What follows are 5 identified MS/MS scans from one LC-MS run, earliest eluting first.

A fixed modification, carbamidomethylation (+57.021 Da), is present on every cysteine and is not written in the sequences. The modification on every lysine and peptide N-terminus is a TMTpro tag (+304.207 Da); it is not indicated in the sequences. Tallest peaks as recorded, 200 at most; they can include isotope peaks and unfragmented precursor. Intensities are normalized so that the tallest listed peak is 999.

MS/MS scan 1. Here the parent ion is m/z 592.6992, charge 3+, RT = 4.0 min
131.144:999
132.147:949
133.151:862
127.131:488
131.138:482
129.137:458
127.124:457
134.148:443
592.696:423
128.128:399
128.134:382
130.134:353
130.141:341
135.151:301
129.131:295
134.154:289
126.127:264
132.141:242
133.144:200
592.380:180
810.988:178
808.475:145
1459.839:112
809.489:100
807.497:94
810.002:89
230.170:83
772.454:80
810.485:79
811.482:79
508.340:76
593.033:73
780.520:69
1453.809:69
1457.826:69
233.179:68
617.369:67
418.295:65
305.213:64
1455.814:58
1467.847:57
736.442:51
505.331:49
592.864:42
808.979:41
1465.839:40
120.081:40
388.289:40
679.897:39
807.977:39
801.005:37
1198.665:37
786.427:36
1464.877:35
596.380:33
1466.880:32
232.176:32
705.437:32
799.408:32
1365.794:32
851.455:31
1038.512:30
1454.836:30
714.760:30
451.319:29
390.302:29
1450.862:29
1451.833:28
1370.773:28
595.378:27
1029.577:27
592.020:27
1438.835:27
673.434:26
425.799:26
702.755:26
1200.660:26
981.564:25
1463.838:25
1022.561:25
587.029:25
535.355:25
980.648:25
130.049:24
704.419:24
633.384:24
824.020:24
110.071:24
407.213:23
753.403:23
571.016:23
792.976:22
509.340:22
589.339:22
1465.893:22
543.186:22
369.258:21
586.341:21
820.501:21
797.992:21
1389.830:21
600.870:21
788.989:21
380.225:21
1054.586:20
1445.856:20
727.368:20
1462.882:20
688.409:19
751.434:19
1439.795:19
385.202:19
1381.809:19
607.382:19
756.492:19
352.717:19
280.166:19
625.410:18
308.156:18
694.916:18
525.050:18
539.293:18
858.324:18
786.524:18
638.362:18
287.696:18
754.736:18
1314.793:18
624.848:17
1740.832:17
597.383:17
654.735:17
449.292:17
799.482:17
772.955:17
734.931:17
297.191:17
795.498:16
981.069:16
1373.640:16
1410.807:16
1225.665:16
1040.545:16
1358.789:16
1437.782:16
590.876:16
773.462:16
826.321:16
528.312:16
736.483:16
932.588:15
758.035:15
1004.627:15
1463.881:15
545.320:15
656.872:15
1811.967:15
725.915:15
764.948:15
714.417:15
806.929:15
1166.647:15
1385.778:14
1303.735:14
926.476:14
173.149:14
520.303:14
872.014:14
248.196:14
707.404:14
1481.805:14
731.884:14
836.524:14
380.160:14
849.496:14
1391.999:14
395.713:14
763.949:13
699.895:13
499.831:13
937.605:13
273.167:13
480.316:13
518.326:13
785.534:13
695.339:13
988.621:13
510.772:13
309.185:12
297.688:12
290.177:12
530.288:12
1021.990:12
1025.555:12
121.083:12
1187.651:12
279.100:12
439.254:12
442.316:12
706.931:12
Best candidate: LSAMEKGK
Estimated confidence: strong
Matched peaks:
- 451.319: y1
- 508.340: y2
- 535.355: y4^2
- 600.870: y5^2
- 1358.789: y7
- 679.897: y7^2
- 418.295: b1
- 505.331: b2
- 707.404: b4
- 390.302: a1
- 587.029: prec-NH3^3
- 592.696: prec^3
- 305.213: intact tag
- 126.127: tag reporter
- 127.124: tag reporter
- 127.131: tag reporter
- 128.128: tag reporter
- 128.134: tag reporter
- 129.131: tag reporter
- 129.137: tag reporter
- 130.134: tag reporter
- 130.141: tag reporter
- 131.138: tag reporter
- 131.144: tag reporter
- 132.141: tag reporter
- 132.147: tag reporter
- 133.144: tag reporter
- 133.151: tag reporter
- 134.148: tag reporter
- 134.154: tag reporter
- 135.151: tag reporter
- 509.340: y2+i
- 593.033: prec^3+i

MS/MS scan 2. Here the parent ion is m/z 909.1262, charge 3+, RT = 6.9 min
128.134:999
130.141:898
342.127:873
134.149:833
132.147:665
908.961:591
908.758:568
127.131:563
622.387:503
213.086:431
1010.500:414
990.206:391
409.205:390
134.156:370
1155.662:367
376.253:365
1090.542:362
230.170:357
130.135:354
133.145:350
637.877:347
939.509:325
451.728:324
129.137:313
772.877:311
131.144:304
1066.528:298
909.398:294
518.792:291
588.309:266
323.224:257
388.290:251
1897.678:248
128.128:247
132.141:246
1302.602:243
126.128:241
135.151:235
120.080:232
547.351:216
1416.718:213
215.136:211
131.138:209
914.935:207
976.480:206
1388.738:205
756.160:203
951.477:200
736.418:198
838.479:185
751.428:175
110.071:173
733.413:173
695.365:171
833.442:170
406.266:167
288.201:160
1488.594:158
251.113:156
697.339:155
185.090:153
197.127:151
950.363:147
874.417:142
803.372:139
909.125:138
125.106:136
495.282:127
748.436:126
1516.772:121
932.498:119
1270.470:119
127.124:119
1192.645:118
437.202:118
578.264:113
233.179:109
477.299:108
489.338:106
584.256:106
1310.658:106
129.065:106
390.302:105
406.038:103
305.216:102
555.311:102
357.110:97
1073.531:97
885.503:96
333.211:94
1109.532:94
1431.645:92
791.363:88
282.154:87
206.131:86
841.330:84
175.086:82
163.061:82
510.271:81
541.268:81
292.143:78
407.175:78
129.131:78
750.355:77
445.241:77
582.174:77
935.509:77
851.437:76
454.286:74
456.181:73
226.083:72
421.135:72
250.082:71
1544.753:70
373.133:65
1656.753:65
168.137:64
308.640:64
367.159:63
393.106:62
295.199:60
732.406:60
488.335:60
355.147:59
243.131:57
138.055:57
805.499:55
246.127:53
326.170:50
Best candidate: AIEDEGGNPDEIEITSEGNK
Estimated confidence: very strong
Matched peaks:
- 622.387: y3
- 751.428: y4
- 838.479: y5
- 939.509: y6
- 376.253: b1
- 489.338: b2
- 733.413: b4
- 976.480: b7
- 1090.542: b8
- 1302.602: b10
- 1431.645: b11
- 1544.753: b12
- 547.351: y2-H2O
- 1073.531: b8-NH3
- 1656.753: b13-NH3
- 909.125: prec^3
- 305.216: intact tag
- 126.128: tag reporter
- 127.124: tag reporter
- 127.131: tag reporter
- 128.128: tag reporter
- 128.134: tag reporter
- 129.131: tag reporter
- 129.137: tag reporter
- 130.135: tag reporter
- 130.141: tag reporter
- 131.138: tag reporter
- 131.144: tag reporter
- 132.141: tag reporter
- 132.147: tag reporter
- 133.145: tag reporter
- 134.149: tag reporter
- 134.156: tag reporter
- 135.151: tag reporter

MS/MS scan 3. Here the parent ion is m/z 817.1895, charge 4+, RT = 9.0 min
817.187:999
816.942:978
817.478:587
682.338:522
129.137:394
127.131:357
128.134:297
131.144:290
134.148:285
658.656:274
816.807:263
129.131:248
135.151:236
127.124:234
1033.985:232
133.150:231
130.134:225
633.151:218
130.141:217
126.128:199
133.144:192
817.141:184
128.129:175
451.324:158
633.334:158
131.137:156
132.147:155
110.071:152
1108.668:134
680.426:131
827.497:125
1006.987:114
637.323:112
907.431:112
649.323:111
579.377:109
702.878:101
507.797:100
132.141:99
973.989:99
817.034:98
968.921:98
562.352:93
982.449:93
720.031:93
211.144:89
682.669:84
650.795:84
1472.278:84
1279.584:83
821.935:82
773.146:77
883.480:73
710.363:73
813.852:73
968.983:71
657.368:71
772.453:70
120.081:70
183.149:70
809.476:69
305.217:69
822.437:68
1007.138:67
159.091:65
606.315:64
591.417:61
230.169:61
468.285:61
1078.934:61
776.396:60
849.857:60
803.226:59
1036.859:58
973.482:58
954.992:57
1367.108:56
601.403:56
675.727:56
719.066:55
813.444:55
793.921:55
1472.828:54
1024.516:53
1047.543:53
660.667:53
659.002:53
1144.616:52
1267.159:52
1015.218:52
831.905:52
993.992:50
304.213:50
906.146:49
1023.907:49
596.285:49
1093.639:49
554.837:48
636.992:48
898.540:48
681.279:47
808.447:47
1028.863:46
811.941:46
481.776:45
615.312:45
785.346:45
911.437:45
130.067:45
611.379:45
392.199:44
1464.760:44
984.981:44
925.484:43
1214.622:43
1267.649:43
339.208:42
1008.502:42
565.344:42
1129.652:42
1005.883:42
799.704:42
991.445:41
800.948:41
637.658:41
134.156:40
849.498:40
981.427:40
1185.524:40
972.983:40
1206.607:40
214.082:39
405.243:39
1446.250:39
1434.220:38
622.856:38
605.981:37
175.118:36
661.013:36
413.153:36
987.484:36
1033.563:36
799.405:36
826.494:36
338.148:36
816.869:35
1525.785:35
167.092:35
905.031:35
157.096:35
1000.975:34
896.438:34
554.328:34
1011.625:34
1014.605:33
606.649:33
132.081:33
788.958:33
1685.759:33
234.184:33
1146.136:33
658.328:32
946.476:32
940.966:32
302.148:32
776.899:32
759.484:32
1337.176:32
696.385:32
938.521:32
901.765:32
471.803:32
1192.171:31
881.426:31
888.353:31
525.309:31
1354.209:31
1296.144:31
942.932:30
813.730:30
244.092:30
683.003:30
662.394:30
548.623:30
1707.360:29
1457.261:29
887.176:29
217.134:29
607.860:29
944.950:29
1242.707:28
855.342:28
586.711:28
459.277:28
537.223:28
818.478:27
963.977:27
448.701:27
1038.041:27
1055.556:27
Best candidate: KGDTFSCM[+15.9949]VGHEALPLAFTQK
Estimated confidence: very strong
Matched peaks:
- 451.324: y1
- 579.377: y2
- 680.426: y3
- 827.497: y4
- 898.540: y5
- 1011.625: y6
- 1108.668: y7
- 554.837: y7^2
- 611.379: y8^2
- 808.447: y12^2
- 622.856: b6^2
- 702.878: b7^2
- 776.396: b8^2
- 987.484: b12^2
- 658.656: b12^3
- 682.338: b13^3
- 720.031: b14^3
- 562.352: y2-NH3
- 809.476: y4-H2O
- 405.243: y4-H2O^2
- 338.148: internal HEA
- 110.071: H immonium
- 120.081: F immonium
- 305.217: intact tag
- 126.128: tag reporter
- 127.124: tag reporter
- 127.131: tag reporter
- 128.129: tag reporter
- 128.134: tag reporter
- 129.131: tag reporter
- 129.137: tag reporter
- 130.134: tag reporter
- 130.141: tag reporter
- 131.137: tag reporter
- 131.144: tag reporter
- 132.141: tag reporter
- 132.147: tag reporter
- 133.144: tag reporter
- 133.150: tag reporter
- 134.148: tag reporter
- 134.156: tag reporter
- 135.151: tag reporter
- 682.669: b13^3+i
- 683.003: b13^3+2i
- 776.899: b8^2+i

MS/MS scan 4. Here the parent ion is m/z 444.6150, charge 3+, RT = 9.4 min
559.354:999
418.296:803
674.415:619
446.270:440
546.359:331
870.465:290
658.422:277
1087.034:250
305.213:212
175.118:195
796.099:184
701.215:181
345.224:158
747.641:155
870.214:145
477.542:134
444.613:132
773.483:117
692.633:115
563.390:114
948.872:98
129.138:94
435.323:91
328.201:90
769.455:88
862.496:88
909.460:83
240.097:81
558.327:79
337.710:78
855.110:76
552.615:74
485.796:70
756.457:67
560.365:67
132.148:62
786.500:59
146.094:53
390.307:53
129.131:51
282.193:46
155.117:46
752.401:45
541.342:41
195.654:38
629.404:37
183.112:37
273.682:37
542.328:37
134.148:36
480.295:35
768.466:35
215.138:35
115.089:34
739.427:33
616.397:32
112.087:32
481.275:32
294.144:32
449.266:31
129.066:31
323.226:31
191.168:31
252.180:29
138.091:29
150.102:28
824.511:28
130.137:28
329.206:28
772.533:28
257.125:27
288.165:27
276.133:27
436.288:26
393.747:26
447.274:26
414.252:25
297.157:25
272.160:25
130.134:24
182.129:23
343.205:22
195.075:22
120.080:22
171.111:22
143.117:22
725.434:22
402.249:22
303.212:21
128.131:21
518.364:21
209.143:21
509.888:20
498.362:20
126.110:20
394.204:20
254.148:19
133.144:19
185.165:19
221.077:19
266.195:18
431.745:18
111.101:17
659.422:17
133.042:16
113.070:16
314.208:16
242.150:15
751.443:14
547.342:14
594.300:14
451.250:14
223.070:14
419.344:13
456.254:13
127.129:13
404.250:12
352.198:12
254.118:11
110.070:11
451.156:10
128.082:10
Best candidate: LQQVLTGLR
Estimated confidence: very strong
Matched peaks:
- 175.118: y1
- 345.224: y3
- 446.270: y4
- 559.354: y5
- 658.422: y6
- 393.747: y7^2
- 418.296: b1
- 546.359: b2
- 674.415: b3
- 773.483: b4
- 328.201: y3-NH3
- 541.342: y5-H2O
- 542.328: y5-NH3
- 768.466: y7-H2O
- 769.455: y7-NH3
- 449.266: y8-NH3^2
- 756.457: b4-NH3
- 390.307: a1
- 518.364: a2
- 444.613: prec^3
- 143.117: internal GL-CO
- 171.111: internal GL
- 215.138: internal LT
- 254.148: internal LTG-H2O
- 257.125: internal QQ
- 272.160: internal LTG
- 314.208: internal VLT
- 112.087: R-NH3 immonium
- 305.213: intact tag
- 127.129: tag reporter
- 128.131: tag reporter
- 129.131: tag reporter
- 129.138: tag reporter
- 130.134: tag reporter
- 130.137: tag reporter
- 132.148: tag reporter
- 133.144: tag reporter
- 134.148: tag reporter
- 329.206: y3-NH3+i
- 447.274: y4+i
- 659.422: y6+i

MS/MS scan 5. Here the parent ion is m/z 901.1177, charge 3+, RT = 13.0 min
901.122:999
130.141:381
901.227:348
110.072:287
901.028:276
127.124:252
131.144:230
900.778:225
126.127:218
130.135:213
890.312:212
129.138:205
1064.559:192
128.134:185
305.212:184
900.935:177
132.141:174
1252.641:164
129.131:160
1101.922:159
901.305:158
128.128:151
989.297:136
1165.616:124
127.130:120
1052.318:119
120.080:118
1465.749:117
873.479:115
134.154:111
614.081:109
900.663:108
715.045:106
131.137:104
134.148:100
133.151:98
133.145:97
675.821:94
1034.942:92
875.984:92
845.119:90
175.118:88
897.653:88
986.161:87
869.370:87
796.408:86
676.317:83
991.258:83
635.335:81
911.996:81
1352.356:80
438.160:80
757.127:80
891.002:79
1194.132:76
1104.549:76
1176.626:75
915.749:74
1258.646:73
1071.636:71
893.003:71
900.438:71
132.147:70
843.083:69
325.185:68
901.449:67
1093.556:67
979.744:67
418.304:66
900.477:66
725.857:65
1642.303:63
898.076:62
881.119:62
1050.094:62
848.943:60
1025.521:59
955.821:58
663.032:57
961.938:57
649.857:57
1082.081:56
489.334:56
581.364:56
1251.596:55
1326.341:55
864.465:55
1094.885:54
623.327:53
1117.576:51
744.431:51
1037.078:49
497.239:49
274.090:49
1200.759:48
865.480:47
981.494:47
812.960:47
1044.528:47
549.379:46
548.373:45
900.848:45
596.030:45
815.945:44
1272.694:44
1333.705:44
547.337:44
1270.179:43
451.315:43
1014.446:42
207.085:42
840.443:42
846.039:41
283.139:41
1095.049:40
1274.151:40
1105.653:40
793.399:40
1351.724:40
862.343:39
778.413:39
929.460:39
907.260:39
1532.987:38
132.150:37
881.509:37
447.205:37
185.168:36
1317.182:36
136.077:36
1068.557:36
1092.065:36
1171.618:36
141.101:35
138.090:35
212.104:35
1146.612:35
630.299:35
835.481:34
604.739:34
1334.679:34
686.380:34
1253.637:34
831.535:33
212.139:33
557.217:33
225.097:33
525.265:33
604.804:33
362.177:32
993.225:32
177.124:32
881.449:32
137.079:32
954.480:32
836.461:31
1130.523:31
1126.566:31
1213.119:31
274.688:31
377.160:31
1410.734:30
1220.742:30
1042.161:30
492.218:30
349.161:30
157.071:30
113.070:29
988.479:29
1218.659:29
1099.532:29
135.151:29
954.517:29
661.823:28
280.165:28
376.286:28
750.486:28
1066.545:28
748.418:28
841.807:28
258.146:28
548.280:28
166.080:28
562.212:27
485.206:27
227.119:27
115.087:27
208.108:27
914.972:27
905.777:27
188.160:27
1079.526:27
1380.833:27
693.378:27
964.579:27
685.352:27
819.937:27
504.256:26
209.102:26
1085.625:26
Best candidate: IAYCTADHNVSPNIFAWVYR
Estimated confidence: strong
Matched peaks:
- 175.118: y1
- 623.327: y4
- 954.517: y7
- 1068.557: y8
- 1165.616: y9
- 1252.641: y10
- 1351.724: y11
- 1465.749: y12
- 489.334: b2
- 1099.532: b7
- 675.821: b9^2
- 1333.705: y11-H2O
- 1334.679: y11-NH3
- 793.399: y13-NH3^2
- 901.122: prec^3
- 110.072: H immonium
- 120.080: F immonium
- 136.077: Y immonium
- 305.212: intact tag
- 126.127: tag reporter
- 127.124: tag reporter
- 127.130: tag reporter
- 128.128: tag reporter
- 128.134: tag reporter
- 129.131: tag reporter
- 129.138: tag reporter
- 130.135: tag reporter
- 130.141: tag reporter
- 131.137: tag reporter
- 131.144: tag reporter
- 132.141: tag reporter
- 132.147: tag reporter
- 132.150: tag reporter
- 133.145: tag reporter
- 133.151: tag reporter
- 134.148: tag reporter
- 134.154: tag reporter
- 135.151: tag reporter
- 676.317: b9^2+i
- 901.449: prec^3+i
- 1253.637: y10+i

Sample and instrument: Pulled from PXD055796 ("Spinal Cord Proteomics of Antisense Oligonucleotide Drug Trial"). Sampled organism(s): Homo sapiens. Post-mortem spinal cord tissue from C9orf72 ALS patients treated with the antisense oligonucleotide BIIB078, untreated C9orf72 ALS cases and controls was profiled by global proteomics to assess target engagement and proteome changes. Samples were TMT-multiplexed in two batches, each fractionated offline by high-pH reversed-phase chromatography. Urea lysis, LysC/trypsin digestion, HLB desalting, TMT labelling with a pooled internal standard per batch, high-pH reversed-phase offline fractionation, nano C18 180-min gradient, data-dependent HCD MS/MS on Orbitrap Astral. Recorded for this sample: run type: fraction series; material: spinal cord tissue; extract: high-pH reversed-phase peptide fraction; fraction: 25. The proteins were cleaved with trypsin. MS instrument: Orbitrap Astral | fragmentation: HCD.